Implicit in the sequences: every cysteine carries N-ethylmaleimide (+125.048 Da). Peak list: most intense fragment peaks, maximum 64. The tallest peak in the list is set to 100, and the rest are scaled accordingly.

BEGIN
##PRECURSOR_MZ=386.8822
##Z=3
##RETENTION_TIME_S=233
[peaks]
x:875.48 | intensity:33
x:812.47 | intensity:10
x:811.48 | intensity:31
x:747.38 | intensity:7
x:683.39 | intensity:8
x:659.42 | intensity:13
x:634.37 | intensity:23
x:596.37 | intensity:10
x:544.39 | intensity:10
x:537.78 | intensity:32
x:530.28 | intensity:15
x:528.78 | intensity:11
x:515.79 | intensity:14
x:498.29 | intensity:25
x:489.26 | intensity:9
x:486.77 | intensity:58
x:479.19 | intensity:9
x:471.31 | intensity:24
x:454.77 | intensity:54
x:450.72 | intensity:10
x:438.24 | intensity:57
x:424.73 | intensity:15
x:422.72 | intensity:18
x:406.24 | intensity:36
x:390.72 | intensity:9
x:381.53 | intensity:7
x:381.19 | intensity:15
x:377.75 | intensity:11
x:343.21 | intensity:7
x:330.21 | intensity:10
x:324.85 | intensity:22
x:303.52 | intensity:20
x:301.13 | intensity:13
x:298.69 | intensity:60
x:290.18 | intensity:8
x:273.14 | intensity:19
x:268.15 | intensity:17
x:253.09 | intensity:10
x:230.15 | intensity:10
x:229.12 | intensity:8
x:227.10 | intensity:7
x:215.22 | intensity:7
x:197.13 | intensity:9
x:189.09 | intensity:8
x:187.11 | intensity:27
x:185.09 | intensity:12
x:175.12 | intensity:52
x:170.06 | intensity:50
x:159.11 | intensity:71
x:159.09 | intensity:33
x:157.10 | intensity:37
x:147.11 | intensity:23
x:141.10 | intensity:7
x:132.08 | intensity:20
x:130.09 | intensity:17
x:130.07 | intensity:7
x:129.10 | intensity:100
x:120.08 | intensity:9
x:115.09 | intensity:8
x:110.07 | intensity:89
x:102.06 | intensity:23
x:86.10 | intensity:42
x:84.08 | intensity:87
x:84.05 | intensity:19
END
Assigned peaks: 147.11: y1; 875.48: y7; 438.24: y7^2; 486.77: y8^2; 324.85: y8^3; 530.28: y9^2; 187.11: b2; 129.10: y1-H2O; 130.09: y1-NH3; 230.15: y2-CH4SO; 811.48: y7-CH4SO; 406.24: y7-CH4SO^2; 454.77: y8-CH4SO^2; 498.29: y9-CH4SO^2; 424.73: b8-NH3^2; 159.11: a2; 84.05: imm E-H2O; 84.08: imm K-NH3; 102.06: imm E
First choice: VSPPKRAEM(+15.99)K
Probability: 0.90
Modified residues: oxidation on M9 | Formula: C49H87N15O15S | Theoretical neutral mass: 1157.6227 Da | Precursor mass error: +1.8 ppm | Cleavages seen: 4 of 9 | Organism: Rattus norvegicus | Residues whose order the peaks leave open: P4-M9

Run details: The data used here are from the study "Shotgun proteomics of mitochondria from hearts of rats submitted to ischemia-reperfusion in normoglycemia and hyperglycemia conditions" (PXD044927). The sample analysed here came from Rattus norvegicus. Experimental condition: material: cardiac mitochondria; treatment: ex vivo ischemia-reperfusion; medium: hyperglycemic Krebs-Henseleit buffer. Protease for the digest: trypsin. Note that the instrument was Q Exactive HF.